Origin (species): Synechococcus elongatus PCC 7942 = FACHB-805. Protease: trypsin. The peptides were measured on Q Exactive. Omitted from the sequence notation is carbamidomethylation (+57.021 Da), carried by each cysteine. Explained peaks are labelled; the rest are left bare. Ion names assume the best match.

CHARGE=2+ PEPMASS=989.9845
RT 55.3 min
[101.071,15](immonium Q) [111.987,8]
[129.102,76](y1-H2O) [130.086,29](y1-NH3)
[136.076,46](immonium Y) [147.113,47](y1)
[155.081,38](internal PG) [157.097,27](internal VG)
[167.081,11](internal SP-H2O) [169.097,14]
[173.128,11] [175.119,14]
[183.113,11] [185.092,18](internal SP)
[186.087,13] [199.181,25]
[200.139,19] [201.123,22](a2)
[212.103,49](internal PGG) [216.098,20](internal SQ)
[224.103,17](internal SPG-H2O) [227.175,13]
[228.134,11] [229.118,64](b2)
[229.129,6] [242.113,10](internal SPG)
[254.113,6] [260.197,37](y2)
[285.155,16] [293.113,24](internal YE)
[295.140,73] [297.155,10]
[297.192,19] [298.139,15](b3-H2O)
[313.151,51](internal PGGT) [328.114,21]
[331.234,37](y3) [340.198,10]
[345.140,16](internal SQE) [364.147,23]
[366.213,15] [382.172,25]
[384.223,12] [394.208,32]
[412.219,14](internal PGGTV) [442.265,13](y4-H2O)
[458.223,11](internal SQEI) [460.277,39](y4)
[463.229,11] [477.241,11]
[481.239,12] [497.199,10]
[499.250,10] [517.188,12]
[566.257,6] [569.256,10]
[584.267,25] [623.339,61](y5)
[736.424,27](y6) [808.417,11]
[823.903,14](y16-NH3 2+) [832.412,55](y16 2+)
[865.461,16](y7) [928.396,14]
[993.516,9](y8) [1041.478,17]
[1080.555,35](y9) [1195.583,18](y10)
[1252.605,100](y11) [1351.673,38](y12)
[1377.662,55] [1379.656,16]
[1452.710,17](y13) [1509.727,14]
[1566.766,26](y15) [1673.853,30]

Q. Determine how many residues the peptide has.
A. Number of residues: 19.

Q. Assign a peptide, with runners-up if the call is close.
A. IDSPGGTVGDSQEIYEALK 0.99

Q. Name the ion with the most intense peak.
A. Assignment for m/z 1252.605: y11, i.e. the last 11 residues (GDSQEIYEALK), charge 1+.